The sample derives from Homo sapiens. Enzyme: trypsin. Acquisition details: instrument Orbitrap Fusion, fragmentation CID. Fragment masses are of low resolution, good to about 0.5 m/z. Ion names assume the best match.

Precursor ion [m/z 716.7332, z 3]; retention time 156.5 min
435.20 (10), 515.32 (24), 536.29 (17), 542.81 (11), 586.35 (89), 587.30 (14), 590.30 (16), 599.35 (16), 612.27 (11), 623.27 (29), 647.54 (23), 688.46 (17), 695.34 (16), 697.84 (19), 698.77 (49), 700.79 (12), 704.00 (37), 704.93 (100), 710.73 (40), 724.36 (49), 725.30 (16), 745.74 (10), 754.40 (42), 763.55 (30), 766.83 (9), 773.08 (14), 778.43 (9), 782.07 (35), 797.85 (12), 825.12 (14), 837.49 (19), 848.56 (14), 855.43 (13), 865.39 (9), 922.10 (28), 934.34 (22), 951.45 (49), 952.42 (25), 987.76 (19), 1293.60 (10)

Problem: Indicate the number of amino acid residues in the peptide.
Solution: Peptide length = 19 residues.

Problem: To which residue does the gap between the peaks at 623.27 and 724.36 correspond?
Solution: Taking the difference yields 101.09, in agreement with threonine (T), residue mass 101.05.

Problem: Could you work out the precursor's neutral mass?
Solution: It comes to 2147.178 Da, via (m/z − 1.00728) × 3.

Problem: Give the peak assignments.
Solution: 435.20 is y(3), 536.29 is y(4), 623.27 is y(5), 724.36 is y(6), 837.49 is y(7), 951.45 is y(8), 1293.60 is y(12), 697.84 is y(13)^2+, 782.07 is y(15)^2+, 515.32 is b(3), 586.35 is b(4), 754.40 is b(6), 855.43 is b(7), 542.81 is b(10)^2+, 599.35 is b(11)^2+, 763.55 is b(14)^2+, 987.76 is b(18)^2+, 773.08 is y(15)-H2O^2+, 704.00 is b(13)-H2O^2+, 848.56 is b(16)-H2O^2+, 922.10 is b(17)-H2O^2+, 590.30 is y(11)^2+ or b(11)-H2O^2+, 647.54 is y(12)^2+ or b(12)-H2O^2+, 710.73 is precursor-H2O^3+, 587.30 is b(4) 13C, 725.30 is y(6) 13C, 952.42 is y(8) 13C

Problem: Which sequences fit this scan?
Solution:
1. (tmt)-SVVAPATDGGLNLTSTFLR (99%)